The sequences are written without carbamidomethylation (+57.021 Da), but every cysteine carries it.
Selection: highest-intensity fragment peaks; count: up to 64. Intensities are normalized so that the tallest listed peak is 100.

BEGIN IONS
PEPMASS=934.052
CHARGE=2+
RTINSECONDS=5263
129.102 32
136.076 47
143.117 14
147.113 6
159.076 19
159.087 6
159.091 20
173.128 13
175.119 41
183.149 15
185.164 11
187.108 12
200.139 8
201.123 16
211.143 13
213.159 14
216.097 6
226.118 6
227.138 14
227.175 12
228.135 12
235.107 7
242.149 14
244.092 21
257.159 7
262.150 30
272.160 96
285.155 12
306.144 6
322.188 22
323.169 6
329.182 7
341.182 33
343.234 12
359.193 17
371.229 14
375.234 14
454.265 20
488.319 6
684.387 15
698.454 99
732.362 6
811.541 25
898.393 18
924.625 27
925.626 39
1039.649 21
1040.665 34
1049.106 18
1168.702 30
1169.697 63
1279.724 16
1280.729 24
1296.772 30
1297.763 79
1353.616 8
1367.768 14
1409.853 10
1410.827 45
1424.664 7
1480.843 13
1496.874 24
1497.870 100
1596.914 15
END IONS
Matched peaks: 159.076 is b2, 175.119 is y1, 262.150 is y2, 272.160 is b3, 329.182 is internal-SLQ, 343.234 is a4, 371.229 is b4, 375.234 is y3, 488.319 is y4, 698.454 is y6, 811.541 is y7, 924.625 is y8, 1039.649 is y9, 1168.702 is y10, 1279.724 is y11-NH3, 1280.729 is y11-NH3 isotope, 1496.874 is y13
Candidates, best first:
#1 TGLVSLQEDLLPLLISR [confident]
PTMs: none
Chemical formula: C84H147N21O26
Theoretical neutral mass: 1866.0826 Da
Bonds covered: 12 of 16
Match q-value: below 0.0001
From protein: Translation initiation factor eIF2B subunit gamma (PHATR_46656, B5Y3C7)
Observed mass: 1866.089 Da

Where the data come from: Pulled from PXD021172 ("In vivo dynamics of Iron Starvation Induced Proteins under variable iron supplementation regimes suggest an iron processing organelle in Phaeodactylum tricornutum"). The sample derives from Phaeodactylum tricornutum. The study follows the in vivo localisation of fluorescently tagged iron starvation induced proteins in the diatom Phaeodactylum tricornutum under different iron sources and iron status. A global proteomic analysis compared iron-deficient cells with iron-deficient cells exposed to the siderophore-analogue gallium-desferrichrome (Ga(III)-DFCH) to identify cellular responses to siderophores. The sample: material: cells. The protein sample was treated with trypsin for digestion. The instrument used was Q Exactive Plus.